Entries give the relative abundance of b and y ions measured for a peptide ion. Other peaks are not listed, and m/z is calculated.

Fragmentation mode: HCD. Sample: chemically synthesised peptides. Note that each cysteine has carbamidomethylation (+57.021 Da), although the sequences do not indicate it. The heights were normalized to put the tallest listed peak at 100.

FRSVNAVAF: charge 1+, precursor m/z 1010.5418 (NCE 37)
304.177	23	b(2)
391.209	13	b(3)
604.320	14	b(5)
675.357	11	b(6)
774.426	5	b(7)
845.463	8	b(8)
863.473	100	y(8)

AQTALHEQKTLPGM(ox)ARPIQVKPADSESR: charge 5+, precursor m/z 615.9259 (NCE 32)
175.119	4	y(1)
200.103	43	b(2)
262.151	22	y(2)
301.151	6	b(3)
370.196	1	b(10)^3+
372.188	1	b(4)
381.175	59	y(7)^2+
391.194	2	y(3)
440.242	2	b(12)^3+
445.222	8	y(8)^2+
478.226	18	y(4)
485.272	1	b(5)
504.267	1	b(9)^2+
508.261	1	b(14)^3+
554.791	3	b(10)^2+
558.786	2	y(10)^2+
593.253	11	y(5)
611.333	4	b(11)^2+
615.328	1	y(11)^2+
618.988	33	y(17)^3+
622.331	2	b(6)
656.683	5	y(18)^3+
663.854	2	y(12)^2+
664.290	13	y(6)
690.365	4	y(19)^3+
696.705	4	b(19)^3+
733.063	3	y(20)^3+
751.373	3	b(7)
761.342	100	y(7)
775.750	2	y(21)^3+
777.423	1	y(14)^2+
797.406	2	b(15)^2+
818.764	2	y(22)^3+
864.450	3	y(23)^3+
879.432	4	b(8)
879.452	4	y(16)^2+
889.437	4	y(8)
927.978	17	y(17)^2+
980.525	2	b(18)^2+
984.520	3	y(18)^2+
1035.044	1	y(19)^2+
1044.555	2	b(19)^2+

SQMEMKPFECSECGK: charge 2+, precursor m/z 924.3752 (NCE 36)
147.113	8	y(1)
204.134	8	y(2)
216.098	100	b(2)
347.138	27	b(3)
364.165	30	y(3)
476.181	27	b(4)
493.208	9	y(4)
580.240	15	y(5)
740.270	25	y(6)
869.313	18	y(7)
1016.381	6	y(8)
1113.434	76	y(9)
1241.529	15	y(10)

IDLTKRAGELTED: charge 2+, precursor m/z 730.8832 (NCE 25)
229.118	13	b(2)
364.135	19	y(3)
443.250	9	b(4)
549.319	20	b(10)^2+
560.286	10	y(10)^2+
599.843	46	b(11)^2+
616.828	92	y(11)^2+
664.364	100	b(12)^2+
674.341	28	y(12)^2+
890.421	11	y(8)
984.547	12	b(9)
1097.631	20	b(10)
1119.564	20	y(10)

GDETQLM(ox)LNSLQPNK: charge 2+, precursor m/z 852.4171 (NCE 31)
147.113	7	y(1)
173.056	9	b(2)
261.156	11	y(2)
302.098	10	b(3)
358.208	100	y(3)
403.146	8	b(4)
486.267	8	y(4)
531.205	4	b(5)
599.351	3	y(5)
644.289	8	b(6)
791.324	4	b(7)
800.426	18	y(7)
904.408	3	b(8)
913.510	22	y(8)
1018.451	2	b(9)
1060.546	23	y(9)
1105.483	1	b(10)
1173.630	21	y(10)
1218.567	2	b(11)
1301.688	5	y(11)
1402.736	2	y(12)

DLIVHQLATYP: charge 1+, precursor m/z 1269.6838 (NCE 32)
229.118	10	b(2)
342.202	32	b(3)
441.271	15	b(4)
578.330	48	b(5)
706.388	100	b(6)
819.472	59	b(7)
829.420	5	y(7)
890.509	41	b(8)
991.557	16	b(9)
1154.620	7	b(10)